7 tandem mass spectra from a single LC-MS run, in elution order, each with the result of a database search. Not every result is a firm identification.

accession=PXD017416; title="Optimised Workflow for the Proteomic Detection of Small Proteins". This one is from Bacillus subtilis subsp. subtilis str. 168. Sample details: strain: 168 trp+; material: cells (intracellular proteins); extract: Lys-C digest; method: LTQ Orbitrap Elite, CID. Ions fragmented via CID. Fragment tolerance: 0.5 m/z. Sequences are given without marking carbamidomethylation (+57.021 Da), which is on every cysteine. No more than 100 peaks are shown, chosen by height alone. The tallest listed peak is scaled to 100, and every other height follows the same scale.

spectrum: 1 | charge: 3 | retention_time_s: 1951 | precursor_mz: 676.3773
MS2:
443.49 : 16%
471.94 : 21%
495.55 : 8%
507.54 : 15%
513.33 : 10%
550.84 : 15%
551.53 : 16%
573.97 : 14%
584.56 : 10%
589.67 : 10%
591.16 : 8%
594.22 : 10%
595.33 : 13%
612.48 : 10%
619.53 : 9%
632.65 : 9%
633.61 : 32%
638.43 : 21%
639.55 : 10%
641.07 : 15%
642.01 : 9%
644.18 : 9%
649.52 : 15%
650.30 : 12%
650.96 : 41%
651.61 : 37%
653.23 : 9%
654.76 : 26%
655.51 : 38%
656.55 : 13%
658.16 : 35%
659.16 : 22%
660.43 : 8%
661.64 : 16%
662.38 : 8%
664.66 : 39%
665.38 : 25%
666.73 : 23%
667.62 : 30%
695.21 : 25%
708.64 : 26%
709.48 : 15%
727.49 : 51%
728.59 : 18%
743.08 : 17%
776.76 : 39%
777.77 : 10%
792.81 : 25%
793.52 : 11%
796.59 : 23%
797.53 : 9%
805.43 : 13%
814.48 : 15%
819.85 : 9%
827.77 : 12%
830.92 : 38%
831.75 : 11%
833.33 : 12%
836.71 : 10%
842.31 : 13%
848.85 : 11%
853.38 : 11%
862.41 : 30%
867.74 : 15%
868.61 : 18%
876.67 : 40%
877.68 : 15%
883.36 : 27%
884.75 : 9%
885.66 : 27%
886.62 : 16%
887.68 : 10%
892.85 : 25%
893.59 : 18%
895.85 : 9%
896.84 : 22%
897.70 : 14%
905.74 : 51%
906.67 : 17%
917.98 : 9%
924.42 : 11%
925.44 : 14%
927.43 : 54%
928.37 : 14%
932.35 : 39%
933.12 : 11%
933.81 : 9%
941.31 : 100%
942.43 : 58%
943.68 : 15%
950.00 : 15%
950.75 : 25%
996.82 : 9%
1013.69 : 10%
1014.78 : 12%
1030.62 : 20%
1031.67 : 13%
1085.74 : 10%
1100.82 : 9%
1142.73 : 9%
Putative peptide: ENIRVN[Deamidated]SISAGPIRTLSAK
Est. probability: 0.98
Alternative assignments: none found
Modifications: deamidation on N6
Theoretical neutral mass: 2026.1171 Da
Bond coverage: 12 of 18
Identified fragments: [(941.31, "b18++"), (927.43, "b8"), (727.49, "b6"), (905.74, "b17++"), (650.96, "y13++"), (633.61, "y18+++"), (885.66, "y8"), (708.64, "y14++"), (471.94, "y9++"), (728.59, "b6 M+1"), (886.62, "y8 M+1"), (814.48, "b7"), (550.84, "y11++"), (928.37, "b8 M+1"), (805.43, "b15++"), (513.33, "b4"), (612.48, "b5"), (1013.69, "y10"), (1142.73, "b11")]

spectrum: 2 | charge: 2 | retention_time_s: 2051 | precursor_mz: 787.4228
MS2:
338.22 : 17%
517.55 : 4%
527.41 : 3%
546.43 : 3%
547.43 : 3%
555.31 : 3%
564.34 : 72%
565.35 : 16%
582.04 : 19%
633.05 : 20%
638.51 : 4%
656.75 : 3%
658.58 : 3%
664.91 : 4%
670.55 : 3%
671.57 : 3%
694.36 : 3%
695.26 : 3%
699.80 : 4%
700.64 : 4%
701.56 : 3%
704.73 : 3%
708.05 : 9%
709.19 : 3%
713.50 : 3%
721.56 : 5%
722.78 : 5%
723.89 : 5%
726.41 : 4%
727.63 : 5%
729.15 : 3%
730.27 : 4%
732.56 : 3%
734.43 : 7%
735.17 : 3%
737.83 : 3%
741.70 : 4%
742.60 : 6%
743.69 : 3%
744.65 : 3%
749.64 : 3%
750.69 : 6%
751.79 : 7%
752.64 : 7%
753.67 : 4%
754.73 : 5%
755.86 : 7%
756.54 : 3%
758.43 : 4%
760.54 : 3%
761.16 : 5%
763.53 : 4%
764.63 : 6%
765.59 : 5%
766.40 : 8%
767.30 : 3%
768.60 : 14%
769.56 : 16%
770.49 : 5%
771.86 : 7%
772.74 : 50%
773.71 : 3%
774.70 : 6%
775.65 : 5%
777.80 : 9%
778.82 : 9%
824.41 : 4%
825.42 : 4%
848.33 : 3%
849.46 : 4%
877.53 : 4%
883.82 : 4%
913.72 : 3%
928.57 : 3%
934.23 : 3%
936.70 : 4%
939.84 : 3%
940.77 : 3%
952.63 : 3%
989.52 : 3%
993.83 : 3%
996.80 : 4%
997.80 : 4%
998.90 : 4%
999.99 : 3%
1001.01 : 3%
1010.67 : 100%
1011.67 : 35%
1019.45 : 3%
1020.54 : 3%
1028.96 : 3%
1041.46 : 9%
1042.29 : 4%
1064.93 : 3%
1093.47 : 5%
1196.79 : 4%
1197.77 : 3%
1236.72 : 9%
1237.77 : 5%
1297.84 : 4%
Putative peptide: GIARALLEADPEYR
Est. probability: 0.95
Alternative assignments: none found
Modifications: none
Theoretical neutral mass: 1572.8260 Da
Bond coverage: 2 of 13
Identified fragments: [(1010.67, "b10"), (564.34, "y4"), (1011.67, "b10 M+1"), (338.22, "y2"), (1236.72, "b12"), (1237.77, "b12 M+1")]

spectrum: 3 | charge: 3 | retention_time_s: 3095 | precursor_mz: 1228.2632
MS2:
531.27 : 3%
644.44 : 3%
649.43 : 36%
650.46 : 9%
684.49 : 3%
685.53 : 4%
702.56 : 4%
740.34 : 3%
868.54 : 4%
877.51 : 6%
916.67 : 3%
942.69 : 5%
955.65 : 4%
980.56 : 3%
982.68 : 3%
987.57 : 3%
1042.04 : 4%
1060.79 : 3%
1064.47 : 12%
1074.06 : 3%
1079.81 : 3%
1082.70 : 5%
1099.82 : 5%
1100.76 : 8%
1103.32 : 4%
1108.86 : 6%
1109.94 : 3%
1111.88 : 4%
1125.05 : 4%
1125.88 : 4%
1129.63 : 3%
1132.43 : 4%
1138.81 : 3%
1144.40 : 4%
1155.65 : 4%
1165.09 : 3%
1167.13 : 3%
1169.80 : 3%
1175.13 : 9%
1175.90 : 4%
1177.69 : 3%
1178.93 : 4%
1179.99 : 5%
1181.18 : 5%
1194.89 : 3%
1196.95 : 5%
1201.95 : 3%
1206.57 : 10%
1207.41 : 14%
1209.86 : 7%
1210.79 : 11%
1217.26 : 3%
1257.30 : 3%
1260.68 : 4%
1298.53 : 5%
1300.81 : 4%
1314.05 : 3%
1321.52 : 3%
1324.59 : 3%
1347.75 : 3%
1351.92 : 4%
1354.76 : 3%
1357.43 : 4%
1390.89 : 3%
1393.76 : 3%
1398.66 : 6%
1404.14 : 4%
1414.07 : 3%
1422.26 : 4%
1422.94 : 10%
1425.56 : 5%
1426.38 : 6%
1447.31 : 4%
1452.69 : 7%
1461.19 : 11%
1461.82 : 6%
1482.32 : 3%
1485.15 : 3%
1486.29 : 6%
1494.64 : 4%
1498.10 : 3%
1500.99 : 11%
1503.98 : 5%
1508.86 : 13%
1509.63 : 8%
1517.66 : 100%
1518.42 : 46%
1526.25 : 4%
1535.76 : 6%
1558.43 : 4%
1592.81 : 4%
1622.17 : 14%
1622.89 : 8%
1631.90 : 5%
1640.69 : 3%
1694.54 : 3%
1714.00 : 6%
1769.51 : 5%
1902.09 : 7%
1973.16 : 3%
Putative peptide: AALAIGADGVMAEVHPDPSVALSDSAQ[Deamidated]QM[Oxidation]AIPEFEK
Est. probability: 0.40
Alternative assignments: AALAIGADGVMAEVHPDPSVALSDSAQQ[Deamidated]M[Oxidation]AIPEFEK (prob. 0.25)
Positional isomers that this scan does not fully resolve.
Identified fragments (best match): [(1517.66, "b31++"), (649.43, "y5"), (1207.41, "y22++"), (1622.17, "b33-H2O++ or y31++"), (1508.86, "b31-H2O++"), (1461.19, "b30++"), (1500.99, "y28++"), (1422.94, "y26++"), (650.46, "y5 M+1"), (1175.13, "y34-H2O+++"), (1902.09, "b20"), (1503.98, "b16"), (1357.43, "y25++"), (980.56, "y8"), (1973.16, "b21"), (1257.30, "y23++")]

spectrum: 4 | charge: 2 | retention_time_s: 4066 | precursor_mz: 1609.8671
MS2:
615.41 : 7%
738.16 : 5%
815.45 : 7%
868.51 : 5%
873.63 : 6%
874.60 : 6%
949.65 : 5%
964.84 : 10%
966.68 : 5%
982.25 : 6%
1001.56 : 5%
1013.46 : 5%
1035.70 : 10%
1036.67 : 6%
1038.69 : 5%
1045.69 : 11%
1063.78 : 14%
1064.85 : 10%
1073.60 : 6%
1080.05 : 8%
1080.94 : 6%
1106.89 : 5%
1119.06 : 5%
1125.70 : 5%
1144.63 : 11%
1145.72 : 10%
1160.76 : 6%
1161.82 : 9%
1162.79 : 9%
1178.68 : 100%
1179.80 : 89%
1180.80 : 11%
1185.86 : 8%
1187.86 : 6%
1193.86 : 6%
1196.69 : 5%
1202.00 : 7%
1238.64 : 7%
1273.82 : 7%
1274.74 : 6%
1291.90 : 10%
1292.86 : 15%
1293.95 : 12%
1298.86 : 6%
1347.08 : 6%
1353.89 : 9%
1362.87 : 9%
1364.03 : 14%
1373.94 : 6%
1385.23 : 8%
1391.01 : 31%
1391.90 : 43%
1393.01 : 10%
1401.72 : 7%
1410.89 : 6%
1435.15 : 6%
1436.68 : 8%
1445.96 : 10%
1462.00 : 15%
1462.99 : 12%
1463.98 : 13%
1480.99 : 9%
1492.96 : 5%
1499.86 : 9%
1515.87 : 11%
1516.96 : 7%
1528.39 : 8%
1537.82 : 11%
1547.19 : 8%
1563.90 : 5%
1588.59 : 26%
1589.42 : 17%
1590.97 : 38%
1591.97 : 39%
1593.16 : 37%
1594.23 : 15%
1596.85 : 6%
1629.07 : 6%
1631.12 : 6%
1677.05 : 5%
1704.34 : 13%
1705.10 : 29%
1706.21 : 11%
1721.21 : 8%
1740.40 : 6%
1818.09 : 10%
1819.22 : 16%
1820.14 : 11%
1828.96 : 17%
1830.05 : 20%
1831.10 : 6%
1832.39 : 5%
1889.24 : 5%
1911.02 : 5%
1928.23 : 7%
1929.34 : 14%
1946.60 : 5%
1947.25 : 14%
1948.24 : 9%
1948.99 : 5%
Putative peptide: RVPTPNVSLVDLVAELNQEVTAEEVNAALK
Est. probability: 0.99
Alternative assignments: none found
Modifications: none
Theoretical neutral mass: 3217.7194 Da
Bond coverage: 12 of 29
Identified fragments: [(1178.68, "b11"), (1179.80, "b11 M+1"), (1591.97, "b15 M+1"), (1590.97, "b15"), (1391.01, "b13"), (1830.05, "y17 M+1"), (1828.96, "y17"), (1462.00, "b14"), (1063.78, "b10"), (1704.34, "b16"), (1462.99, "b14 M+1"), (1045.69, "y10"), (1144.63, "y11"), (1515.87, "y14"), (1818.09, "b17"), (1064.85, "b10 M+1"), (1035.70, "a10"), (1291.90, "b12"), (1145.72, "y11 M+1"), (964.84, "b9 or y18++"), (1362.87, "a13"), (1161.82, "b11-NH3"), (1516.96, "y14 M+1"), (1401.72, "y13"), (615.41, "y6"), (873.63, "y8"), (1373.94, "b13-NH3"), (1160.76, "b11-H2O"), (1629.07, "y15"), (1911.02, "y18-NH3")]

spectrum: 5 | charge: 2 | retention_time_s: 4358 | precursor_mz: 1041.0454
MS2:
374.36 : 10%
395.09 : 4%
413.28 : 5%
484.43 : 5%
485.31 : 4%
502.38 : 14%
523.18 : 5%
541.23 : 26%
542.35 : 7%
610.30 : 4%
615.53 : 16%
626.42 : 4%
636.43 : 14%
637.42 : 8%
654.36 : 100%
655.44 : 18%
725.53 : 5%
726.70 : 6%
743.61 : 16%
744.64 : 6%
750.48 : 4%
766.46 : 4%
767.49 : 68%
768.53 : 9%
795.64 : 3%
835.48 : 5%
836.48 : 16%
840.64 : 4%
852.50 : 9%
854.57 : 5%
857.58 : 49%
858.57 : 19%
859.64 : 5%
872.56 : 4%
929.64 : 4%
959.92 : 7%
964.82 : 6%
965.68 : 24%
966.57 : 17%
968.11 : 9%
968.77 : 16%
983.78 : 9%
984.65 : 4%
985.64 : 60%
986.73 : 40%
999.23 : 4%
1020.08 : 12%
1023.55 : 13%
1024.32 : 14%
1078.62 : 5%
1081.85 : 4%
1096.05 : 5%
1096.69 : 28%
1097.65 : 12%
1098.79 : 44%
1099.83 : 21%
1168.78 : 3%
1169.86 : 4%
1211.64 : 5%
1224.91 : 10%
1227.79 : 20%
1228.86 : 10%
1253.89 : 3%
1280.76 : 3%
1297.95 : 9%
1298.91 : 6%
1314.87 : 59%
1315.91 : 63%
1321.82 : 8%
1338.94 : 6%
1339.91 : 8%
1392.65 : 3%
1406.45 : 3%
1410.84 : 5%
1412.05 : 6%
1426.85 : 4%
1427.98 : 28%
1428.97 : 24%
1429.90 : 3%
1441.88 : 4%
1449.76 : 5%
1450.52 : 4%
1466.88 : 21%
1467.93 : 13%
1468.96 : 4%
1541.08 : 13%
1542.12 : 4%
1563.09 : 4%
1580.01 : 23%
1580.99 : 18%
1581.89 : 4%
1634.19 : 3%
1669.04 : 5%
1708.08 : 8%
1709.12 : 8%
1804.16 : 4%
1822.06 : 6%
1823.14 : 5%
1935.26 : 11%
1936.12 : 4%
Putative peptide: [Delta:H(2)C(2)]-EGAEQIISEIQNQLQNLK
Est. probability: 0.85
Alternative assignments: none found
Modifications: an acetaldehyde adduct on the N-terminus
Theoretical neutral mass: 2080.0800 Da
Bond coverage: 14 of 17
Identified fragments: [(654.36, "b6"), (767.49, "b7"), (985.64, "y8"), (1314.87, "y11"), (857.58, "y7"), (1098.79, "y9"), (986.73, "y8 M+1"), (1096.69, "b10"), (1427.98, "y12"), (541.23, "b5"), (1428.97, "y12 M+1"), (965.68, "b9-H2O"), (1580.01, "b14"), (1099.83, "y9 M+1"), (1466.88, "b13"), (1227.79, "y10"), (858.57, "y7 M+1"), (1580.99, "b14 M+1"), (655.44, "b6 M+1"), (836.48, "b8-H2O"), (743.61, "y6"), (615.53, "y5"), (502.38, "y4"), (636.43, "b6-H2O"), (1541.08, "y13"), (1467.93, "b13 M+1"), (1097.65, "b10 M+1"), (1935.26, "b17"), (1228.86, "y10 M+1"), (374.36, "y3"), (768.53, "b7 M+1"), (1321.82, "b12-NH3"), (1709.12, "b15 M+1"), (1708.08, "b15"), (542.35, "b5 M+1"), (1822.06, "b16"), (744.64, "y6 M+1"), (1823.14, "b16 M+1"), (1669.04, "y14"), (854.57, "b8"), (1410.84, "y12-NH3"), (725.53, "y6-H2O"), (413.28, "b4"), (1449.76, "b13-NH3"), (484.43, "y4-H2O"), (1078.62, "b10-H2O"), (1542.12, "y13 M+1"), (1936.12, "b17 M+1"), (840.64, "y7-NH3"), (626.42, "a6"), (1804.16, "b16-H2O"), (750.48, "b7-NH3")]

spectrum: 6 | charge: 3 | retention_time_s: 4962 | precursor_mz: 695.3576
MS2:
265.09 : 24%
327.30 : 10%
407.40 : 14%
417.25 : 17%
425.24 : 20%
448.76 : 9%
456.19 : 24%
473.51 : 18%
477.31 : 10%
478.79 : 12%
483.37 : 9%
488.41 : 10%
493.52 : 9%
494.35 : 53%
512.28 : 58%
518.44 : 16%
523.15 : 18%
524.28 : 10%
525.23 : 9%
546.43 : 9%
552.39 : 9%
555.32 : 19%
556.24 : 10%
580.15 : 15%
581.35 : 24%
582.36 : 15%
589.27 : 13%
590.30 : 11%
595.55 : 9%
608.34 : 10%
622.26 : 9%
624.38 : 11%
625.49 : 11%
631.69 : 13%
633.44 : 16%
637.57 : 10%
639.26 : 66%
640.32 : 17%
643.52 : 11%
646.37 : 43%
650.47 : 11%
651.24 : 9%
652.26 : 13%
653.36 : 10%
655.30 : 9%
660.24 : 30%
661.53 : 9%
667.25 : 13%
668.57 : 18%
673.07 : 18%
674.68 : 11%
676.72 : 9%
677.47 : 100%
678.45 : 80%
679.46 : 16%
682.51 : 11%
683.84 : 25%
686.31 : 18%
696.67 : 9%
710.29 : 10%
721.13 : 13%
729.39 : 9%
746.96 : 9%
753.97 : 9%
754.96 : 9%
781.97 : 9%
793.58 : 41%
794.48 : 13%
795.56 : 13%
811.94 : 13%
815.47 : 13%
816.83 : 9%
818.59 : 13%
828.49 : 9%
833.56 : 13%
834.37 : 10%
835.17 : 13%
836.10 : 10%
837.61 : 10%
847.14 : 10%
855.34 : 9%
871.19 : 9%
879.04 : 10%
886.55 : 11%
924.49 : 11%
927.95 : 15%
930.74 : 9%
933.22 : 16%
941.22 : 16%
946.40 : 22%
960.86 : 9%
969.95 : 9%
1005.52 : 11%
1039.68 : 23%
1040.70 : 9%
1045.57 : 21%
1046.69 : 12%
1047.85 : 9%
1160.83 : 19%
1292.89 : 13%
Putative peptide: [Delta:H(2)C(2)]-VSLFVTCLVDMFQTNVGK
Est. probability: 0.35
Alternative assignments: none found
Identified fragments: [(646.37, "y6"), (793.58, "y7"), (946.40, "b8"), (1045.57, "b9"), (417.25, "y4"), (941.22, "b16++"), (518.44, "y5"), (833.56, "b7"), (815.47, "b7-H2O"), (794.48, "y7 M+1"), (1046.69, "b9 M+1"), (924.49, "y8")]

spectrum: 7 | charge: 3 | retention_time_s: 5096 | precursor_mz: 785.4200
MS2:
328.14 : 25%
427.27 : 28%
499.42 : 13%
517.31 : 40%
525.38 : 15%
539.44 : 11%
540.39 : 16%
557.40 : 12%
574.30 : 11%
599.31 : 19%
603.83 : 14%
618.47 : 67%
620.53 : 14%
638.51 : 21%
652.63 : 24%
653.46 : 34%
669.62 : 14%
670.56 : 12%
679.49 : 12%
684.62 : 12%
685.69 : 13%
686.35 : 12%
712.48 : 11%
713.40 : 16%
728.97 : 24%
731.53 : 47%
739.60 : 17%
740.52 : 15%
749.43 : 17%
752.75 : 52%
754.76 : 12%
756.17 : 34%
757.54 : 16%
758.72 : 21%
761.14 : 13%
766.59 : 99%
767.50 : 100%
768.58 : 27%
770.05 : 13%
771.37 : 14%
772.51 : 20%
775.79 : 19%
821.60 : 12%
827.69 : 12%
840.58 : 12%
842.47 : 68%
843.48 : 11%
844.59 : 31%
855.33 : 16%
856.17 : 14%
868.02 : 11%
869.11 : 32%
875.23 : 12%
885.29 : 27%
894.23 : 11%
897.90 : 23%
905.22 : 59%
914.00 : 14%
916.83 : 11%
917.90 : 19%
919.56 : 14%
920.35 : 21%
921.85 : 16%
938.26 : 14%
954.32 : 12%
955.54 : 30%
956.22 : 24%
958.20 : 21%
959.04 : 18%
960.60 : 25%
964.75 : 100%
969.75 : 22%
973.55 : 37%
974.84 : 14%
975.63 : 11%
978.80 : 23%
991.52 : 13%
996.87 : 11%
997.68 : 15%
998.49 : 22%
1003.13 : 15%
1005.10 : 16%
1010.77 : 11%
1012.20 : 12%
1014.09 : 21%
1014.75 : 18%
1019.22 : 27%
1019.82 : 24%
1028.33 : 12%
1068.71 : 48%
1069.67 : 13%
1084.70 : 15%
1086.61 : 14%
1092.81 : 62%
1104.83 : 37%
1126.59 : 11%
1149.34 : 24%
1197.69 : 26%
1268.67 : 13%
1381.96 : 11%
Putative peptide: [Delta:H(2)C(2)]-DGEVTDEILQAALEIITEQLK
Est. probability: 0.85
Alternative assignments: none found
Modifications: an acetaldehyde adduct on the N-terminus
Theoretical neutral mass: 2353.2264 Da
Bond coverage: 14 of 20
Identified fragments: [(964.75, "y17++"), (618.47, "y5"), (731.53, "y6"), (517.31, "y4"), (973.55, "y8"), (1104.83, "b20++"), (756.17, "b14++"), (869.11, "b16++"), (844.59, "y7"), (427.27, "b4"), (1197.69, "b11"), (328.14, "b3"), (998.49, "b9"), (1014.09, "y18++"), (772.51, "b7"), (599.31, "b11++"), (1086.61, "y9"), (914.00, "y16++"), (919.56, "b17++"), (1268.67, "b12"), (1126.59, "b10")]